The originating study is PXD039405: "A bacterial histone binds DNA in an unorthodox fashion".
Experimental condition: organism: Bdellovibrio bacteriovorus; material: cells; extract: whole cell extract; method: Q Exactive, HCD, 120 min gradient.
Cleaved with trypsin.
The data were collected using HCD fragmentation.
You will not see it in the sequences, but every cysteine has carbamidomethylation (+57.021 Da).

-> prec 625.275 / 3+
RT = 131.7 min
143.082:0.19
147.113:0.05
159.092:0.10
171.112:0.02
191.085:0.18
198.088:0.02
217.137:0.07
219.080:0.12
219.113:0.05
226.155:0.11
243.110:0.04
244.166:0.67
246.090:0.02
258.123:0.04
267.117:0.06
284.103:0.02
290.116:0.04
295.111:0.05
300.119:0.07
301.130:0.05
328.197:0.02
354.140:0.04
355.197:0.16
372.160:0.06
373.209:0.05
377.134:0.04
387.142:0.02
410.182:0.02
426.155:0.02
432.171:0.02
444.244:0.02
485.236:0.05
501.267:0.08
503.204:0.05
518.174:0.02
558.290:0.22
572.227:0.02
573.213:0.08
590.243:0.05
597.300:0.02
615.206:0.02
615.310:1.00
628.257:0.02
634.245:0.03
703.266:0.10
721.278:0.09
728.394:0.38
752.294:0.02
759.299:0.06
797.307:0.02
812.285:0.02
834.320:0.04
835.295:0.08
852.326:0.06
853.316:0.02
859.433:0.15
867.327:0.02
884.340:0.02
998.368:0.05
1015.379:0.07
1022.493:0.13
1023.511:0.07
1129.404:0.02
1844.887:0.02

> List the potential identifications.
SMAWNMMYMLGGGAEPK (near certain, 99%)

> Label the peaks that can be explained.
147.113 (y1), 244.166 (y2), 373.209 (y3), 444.244 (y4), 501.267 (y5), 558.290 (y6), 615.310 (y7), 728.394 (y8), 859.433 (y9), 1022.493 (y10), 219.080 (b2), 290.116 (b3), 590.243 (b5), 721.278 (b6), 852.326 (b7), 1015.379 (b8), 226.155 (y2-H2O), 355.197 (y3-H2O), 597.300 (y7-H2O), 572.227 (b5-H2O), 573.213 (b5-NH3), 703.266 (b6-H2O), 834.320 (b7-H2O), 835.295 (b7-NH3), 998.368 (b8-NH3), 1129.404 (b9-NH3), 191.085 (a2), 171.112 (internal LG), 243.110 (internal GGGA), 246.090 (internal NM), 258.123 (internal AW), 267.117 (internal MY-CO), 295.111 (internal MY), 301.130 (internal WN), 377.134 (internal NMM), 426.155 (internal MMY), 432.171 (internal WNM), 503.204 (internal MAWN), 159.092 (imm. W)

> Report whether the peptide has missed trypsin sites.
Zero missed sites.

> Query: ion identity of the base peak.
You are looking at y7 at m/z 615.310, which corresponds to the last 7 residues (GGGAEPK), charge 1+.

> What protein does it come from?
Citrate synthase (B9G79_15575, A0A1Z3NBN3, Bdellovibrio bacteriovorus), residues 158 to 174.